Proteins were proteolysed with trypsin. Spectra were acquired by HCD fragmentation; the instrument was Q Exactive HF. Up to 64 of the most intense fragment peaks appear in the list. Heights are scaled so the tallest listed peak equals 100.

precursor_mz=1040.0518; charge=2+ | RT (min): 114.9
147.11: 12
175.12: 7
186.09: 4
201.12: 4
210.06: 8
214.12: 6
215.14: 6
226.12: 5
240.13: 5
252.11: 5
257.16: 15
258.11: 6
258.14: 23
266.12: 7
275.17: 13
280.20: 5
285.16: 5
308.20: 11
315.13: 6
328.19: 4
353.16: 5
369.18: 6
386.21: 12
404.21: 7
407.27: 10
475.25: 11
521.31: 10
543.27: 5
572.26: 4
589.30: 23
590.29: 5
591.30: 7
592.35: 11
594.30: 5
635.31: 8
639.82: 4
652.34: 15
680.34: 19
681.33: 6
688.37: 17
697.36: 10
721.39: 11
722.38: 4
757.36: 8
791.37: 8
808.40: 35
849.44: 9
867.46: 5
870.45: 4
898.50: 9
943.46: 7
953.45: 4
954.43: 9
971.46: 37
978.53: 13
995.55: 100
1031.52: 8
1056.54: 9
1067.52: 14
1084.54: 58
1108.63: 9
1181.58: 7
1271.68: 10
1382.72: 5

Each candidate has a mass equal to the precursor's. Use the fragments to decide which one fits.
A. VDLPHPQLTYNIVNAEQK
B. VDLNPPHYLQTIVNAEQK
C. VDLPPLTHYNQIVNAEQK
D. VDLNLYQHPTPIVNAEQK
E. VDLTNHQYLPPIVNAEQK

Option E: VDLTNHQYLPPIVNAEQK. Matching the b and y ions to the spectrum gives 8 for A, 9 for B, 8 for C, 11 for D and 19 for E.

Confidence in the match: confident
Explained peaks:
* 147.11 = y1
* 186.09 = internal NA
* 214.12 = internal VN
* 215.14 = internal LT
* 252.11 = internal NH
* 257.16 = y2-H2O
* 258.11 = internal EQ
* 258.14 = y2-NH3
* 266.12 = internal HQ
* 275.17 = y2
* 285.16 = internal VNA
* 308.20 = internal LPP
* 315.13 = internal NAE
* 328.19 = b3
* 353.16 = internal TNH
* 386.21 = y3-H2O
* 404.21 = y3
* 407.27 = internal PPIV
* 475.25 = y4
* 521.31 = internal PPIVN
* 543.27 = b5
* 572.26 = y5-NH3
* 589.30 = y5
* 591.30 = b10++
* 592.35 = internal PPIVNA
* 639.82 = b11++
* 652.34 = a6
* 680.34 = b6
* 688.37 = y6
* 791.37 = b7-NH3
* 808.40 = b7
* 867.46 = y15-H2O++
* 898.50 = y8
* 943.46 = a8
* 953.45 = b8-H2O
* 954.43 = b8-NH3
* 971.46 = b8
* 978.53 = y9-NH3
* 995.55 = y9
* 1031.52 = precursor-NH3++
* 1056.54 = a9
* 1067.52 = b9-NH3
* 1084.54 = b9
* 1108.63 = y10
* 1181.58 = b10
* 1271.68 = y11
* 1382.72 = y12-NH3